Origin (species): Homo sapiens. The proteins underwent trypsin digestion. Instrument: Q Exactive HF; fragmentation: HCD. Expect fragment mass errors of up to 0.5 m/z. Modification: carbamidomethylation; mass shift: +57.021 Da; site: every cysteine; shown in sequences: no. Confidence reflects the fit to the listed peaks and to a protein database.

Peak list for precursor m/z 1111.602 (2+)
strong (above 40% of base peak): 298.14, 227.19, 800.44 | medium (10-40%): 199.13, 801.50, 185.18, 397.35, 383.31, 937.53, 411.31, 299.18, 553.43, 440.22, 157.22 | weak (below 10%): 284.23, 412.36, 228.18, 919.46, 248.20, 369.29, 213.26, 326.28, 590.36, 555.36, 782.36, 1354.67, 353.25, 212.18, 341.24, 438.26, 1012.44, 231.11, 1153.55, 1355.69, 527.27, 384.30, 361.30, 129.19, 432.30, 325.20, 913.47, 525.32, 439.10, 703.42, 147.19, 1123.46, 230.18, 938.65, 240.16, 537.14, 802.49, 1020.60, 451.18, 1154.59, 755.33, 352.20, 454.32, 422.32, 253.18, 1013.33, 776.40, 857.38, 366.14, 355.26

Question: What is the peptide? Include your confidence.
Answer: ILAIVGTAESNSEHPLGTAITK
P(correct): 99%

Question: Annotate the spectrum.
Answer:
298.14,b_3
227.19,b_2
800.44,y_8
199.13,a_2
801.50,y_8 13C
383.31,a_4
937.53,y_9 or b_10-H2O
411.31,b_4
919.46,y_9-H2O
248.20,y_2
590.36,y_6
1354.67,y_13
231.11,y_2-NH3
1153.55,y_11
1355.69,y_13 13C
361.30,y_3
129.19,y_1-H2O
432.30,y_4
703.42,y_7
147.19,y_1
230.18,y_2-H2O
1154.59,y_11 13C

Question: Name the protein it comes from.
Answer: Copper-transporting ATPase 1 (ATP7A, Q04656), residues 1073 to 1094.

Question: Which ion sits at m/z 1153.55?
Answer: The ion observed at m/z 1153.55 is y_11. It represents the last 11 residues (SEHPLGTAITK), charge 1+.

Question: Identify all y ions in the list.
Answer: y1, y2, y3, y4, y6, y7, y8, y11 and y13.

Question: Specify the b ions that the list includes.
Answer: b2, b3 and b4.